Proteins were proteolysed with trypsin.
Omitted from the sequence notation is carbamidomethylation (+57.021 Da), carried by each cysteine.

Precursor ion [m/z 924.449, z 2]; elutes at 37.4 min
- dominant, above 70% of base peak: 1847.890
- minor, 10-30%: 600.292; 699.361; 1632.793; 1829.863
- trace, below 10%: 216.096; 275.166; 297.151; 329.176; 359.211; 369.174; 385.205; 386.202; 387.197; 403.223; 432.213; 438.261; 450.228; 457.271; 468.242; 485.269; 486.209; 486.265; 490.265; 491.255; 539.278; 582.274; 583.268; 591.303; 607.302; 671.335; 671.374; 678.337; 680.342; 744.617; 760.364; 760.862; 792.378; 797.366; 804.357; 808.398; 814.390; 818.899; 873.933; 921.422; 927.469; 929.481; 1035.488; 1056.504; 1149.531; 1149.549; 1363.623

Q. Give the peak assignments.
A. 275.166: y2, 403.223: y3, 490.265: y4, 591.303: y5, 678.337: y6, 792.378: y7, 921.422: y8, 1149.531: y10, 1363.623: y12, 760.364: y14++, 1632.793: y15, 216.096: b2, 329.176: b3, 386.202: b4, 485.269: b5, 600.292: b6, 699.361: b7, 814.390: b8, 927.469: b9, 1056.504: b10, 808.398: y15-NH3++, 369.174: b4-NH3, 468.242: b5-NH3, 583.268: b6-NH3, 797.366: b8-NH3, 457.271: a5, 1847.890: p, 385.205: int LGVD, 760.862: y14++ iso1

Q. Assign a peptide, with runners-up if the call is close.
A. SQLGVDVDIENSTSQQK (confidence 99%)